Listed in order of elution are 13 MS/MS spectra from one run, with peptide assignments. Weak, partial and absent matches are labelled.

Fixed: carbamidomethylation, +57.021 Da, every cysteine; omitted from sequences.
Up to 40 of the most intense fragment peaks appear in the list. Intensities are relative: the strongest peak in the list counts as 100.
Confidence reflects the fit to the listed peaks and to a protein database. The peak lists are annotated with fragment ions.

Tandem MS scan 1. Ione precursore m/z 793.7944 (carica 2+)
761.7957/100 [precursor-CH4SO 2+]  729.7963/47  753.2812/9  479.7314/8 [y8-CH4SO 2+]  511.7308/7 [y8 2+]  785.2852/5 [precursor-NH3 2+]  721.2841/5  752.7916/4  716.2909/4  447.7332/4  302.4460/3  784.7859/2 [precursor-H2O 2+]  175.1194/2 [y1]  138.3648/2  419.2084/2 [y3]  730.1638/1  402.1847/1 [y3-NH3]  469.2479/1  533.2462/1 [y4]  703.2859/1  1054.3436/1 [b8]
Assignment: CCEDGM[Oxidation]RENPM[Oxidation]R (prob. 0.90)
Species: Homo sapiens

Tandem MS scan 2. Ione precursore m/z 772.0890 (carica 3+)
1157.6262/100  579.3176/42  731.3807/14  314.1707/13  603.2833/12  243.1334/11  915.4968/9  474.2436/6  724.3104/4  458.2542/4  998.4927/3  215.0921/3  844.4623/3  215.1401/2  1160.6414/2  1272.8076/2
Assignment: no reliable match

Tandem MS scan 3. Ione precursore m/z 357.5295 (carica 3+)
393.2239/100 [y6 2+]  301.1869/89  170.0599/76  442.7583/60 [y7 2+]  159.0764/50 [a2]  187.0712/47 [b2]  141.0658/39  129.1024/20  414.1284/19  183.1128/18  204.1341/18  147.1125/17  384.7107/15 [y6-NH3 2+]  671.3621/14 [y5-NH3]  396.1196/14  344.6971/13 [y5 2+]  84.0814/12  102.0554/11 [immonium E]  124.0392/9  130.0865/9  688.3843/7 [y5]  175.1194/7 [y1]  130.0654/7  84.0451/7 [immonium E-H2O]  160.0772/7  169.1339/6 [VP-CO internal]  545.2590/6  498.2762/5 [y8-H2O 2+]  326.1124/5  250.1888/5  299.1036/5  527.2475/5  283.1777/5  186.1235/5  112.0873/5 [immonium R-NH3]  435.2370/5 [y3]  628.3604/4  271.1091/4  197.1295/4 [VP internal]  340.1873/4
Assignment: GEVPPRYPR (prob. 0.99)
Species: Homo sapiens

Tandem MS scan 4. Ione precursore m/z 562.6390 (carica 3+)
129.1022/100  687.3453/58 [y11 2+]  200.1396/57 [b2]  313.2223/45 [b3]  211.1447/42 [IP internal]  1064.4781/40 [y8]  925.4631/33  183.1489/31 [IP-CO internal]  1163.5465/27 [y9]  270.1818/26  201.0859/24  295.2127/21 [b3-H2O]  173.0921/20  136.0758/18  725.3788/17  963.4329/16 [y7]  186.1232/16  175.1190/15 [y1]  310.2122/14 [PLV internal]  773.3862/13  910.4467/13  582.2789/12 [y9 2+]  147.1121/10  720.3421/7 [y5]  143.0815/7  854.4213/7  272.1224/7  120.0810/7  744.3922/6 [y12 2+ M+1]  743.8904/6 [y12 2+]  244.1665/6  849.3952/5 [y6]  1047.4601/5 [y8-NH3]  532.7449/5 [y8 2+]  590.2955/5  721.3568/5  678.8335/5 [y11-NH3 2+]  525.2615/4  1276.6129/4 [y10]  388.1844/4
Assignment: AKIPLVTNEECQKR (prob. 0.99)
Species: Homo sapiens

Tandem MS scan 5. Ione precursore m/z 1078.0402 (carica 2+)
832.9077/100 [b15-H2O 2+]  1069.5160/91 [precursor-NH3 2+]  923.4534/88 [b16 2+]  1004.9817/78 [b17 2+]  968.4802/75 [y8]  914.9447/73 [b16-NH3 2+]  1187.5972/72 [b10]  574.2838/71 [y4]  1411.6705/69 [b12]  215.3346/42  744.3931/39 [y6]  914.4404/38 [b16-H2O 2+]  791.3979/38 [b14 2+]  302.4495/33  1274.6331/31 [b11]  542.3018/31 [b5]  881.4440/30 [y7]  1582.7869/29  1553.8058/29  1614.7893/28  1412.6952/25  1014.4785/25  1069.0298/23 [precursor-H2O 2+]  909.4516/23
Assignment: NLASRPYTFHSHGITYYK (prob. 0.90)
Species: Homo sapiens

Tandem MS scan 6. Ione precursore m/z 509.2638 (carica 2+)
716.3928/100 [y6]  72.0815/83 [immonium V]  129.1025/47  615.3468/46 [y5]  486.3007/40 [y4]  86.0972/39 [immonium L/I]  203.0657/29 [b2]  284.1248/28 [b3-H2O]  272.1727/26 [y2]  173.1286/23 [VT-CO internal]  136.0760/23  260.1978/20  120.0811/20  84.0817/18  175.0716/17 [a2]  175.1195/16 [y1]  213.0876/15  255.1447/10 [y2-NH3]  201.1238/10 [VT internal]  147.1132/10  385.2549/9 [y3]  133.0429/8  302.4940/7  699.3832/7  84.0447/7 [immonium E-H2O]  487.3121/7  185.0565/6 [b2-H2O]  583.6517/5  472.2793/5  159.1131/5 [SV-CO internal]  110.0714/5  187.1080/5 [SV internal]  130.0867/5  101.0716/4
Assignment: DSVTETLPR (prob. 0.99)
Species: Homo sapiens

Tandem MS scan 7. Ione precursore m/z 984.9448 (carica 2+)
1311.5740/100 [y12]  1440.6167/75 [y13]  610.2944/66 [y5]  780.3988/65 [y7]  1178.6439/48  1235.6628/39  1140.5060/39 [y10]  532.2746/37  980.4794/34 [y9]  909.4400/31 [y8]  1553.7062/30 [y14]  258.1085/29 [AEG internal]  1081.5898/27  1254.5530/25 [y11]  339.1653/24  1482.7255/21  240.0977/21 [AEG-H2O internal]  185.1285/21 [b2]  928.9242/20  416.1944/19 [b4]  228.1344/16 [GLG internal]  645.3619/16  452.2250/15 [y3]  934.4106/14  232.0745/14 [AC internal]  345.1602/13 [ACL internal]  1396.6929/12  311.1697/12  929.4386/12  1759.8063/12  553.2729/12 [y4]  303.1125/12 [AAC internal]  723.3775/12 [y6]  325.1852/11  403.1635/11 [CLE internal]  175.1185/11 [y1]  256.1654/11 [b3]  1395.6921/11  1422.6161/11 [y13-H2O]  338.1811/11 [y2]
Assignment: LAACLEGNCAEGLGTNYR (prob. 0.99)
Species: Homo sapiens

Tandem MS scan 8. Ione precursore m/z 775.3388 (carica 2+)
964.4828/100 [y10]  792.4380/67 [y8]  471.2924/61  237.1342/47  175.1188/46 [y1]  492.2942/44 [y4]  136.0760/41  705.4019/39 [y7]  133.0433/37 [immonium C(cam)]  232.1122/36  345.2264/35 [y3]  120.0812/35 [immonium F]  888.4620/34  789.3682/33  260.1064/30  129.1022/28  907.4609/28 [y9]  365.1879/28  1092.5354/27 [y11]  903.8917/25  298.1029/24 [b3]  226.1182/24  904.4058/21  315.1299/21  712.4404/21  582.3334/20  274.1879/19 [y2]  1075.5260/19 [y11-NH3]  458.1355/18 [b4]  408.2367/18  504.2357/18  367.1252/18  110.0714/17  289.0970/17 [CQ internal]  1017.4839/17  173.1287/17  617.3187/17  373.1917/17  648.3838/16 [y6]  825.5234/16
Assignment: [Gln->pyro-Glu]-QDACQGDSGGVFAVR (prob. 0.99)
Species: Homo sapiens

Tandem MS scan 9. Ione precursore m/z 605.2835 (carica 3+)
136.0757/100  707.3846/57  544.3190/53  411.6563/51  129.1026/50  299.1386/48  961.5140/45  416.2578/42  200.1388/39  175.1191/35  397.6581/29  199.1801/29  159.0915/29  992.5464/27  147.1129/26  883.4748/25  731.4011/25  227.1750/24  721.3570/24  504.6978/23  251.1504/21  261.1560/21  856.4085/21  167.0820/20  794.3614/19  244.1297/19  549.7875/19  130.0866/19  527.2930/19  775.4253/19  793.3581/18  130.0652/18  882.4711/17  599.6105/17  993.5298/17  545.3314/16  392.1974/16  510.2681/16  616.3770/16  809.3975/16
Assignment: not identified

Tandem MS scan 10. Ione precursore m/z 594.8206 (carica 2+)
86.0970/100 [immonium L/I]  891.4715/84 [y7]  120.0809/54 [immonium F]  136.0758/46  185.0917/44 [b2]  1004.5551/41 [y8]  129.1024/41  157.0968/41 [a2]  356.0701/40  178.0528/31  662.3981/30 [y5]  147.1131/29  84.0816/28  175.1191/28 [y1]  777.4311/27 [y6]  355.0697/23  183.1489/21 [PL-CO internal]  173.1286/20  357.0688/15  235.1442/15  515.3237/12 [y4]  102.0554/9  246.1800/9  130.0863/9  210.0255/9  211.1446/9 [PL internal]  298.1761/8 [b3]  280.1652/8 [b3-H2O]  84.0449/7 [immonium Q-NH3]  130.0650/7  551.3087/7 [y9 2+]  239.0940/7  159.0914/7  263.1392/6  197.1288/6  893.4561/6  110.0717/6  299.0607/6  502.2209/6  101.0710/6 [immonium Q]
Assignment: SPLNDFQVLR (prob. 0.99)
Species: Homo sapiens

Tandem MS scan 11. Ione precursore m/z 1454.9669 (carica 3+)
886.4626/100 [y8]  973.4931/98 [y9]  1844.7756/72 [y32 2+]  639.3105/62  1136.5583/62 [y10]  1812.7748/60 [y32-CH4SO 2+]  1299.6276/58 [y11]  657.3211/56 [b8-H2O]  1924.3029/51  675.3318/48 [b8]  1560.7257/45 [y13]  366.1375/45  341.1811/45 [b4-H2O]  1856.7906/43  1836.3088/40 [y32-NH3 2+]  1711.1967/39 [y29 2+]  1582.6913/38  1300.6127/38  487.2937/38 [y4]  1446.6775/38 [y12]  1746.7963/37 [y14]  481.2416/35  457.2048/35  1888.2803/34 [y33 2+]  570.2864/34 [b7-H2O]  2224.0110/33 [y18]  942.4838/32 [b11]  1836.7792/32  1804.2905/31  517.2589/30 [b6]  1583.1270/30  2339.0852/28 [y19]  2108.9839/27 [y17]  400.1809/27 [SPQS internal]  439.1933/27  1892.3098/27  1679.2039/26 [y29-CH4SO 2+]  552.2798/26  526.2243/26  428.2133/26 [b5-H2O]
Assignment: GISTSAASPAVGTVGM[Oxidation]DM[Oxidation]DEDDDFSKWNFYYSPQSSPDKK (prob. 0.90)
Species: Homo sapiens

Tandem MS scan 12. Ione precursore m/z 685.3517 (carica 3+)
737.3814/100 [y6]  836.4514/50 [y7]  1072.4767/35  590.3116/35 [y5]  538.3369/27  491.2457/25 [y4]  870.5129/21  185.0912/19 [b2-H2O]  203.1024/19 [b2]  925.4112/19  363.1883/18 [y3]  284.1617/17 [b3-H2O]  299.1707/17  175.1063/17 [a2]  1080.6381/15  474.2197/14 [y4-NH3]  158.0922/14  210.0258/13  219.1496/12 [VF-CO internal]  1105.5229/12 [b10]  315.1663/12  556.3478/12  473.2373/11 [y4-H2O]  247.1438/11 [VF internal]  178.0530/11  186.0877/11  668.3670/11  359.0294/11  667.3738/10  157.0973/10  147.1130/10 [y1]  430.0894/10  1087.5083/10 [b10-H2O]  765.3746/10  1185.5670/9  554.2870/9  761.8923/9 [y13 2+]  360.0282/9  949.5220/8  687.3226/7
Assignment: TTVMVKNEDSLVFVQTDK (prob. 0.99)
Species: Homo sapiens

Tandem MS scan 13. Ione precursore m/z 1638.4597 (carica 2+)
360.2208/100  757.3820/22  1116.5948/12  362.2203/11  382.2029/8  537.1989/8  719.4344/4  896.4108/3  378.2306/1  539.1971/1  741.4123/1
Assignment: no peptide assigned

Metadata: Origin (species): Homo sapiens. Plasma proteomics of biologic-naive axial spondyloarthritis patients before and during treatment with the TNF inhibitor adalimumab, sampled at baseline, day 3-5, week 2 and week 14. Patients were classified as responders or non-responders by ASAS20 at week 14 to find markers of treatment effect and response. The sample: material: depleted plasma; treatment: adalimumab; clinical group: axial spondyloarthritis, responder. The proteins had been digested by trypsin. Acquired on Q Exactive HF.